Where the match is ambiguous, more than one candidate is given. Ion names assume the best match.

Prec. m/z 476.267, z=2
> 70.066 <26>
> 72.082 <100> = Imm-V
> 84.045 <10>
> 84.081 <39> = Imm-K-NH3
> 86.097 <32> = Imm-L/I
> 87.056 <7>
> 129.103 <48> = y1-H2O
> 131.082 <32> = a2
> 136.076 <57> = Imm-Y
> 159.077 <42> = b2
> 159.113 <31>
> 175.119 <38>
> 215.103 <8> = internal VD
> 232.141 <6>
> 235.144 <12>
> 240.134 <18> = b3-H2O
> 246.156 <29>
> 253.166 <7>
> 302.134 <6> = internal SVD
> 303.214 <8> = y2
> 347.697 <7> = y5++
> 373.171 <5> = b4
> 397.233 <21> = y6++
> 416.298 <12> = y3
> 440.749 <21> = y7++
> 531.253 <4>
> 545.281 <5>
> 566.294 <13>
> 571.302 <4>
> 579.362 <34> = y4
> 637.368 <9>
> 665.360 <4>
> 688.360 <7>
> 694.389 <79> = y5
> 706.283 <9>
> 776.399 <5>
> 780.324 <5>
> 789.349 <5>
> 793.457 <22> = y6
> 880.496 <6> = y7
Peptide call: ASVDYIRK
How sure: 0.99
Other contenders: none
Calculated mass: 950.5185 Da
Explained intensity: 71%
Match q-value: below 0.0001
Measured neutral mass: 950.519 Da
Residues the ladder does not order: R7-K8

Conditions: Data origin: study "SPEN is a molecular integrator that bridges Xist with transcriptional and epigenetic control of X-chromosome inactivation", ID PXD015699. The sample was prepared from Mus musculus. Experimental condition: material: nuclear extract; extract: GFP-trap immunoprecipitate. Cleavage enzyme: trypsin. Spectra from Q Exactive HF-X, fragmentation method HCD.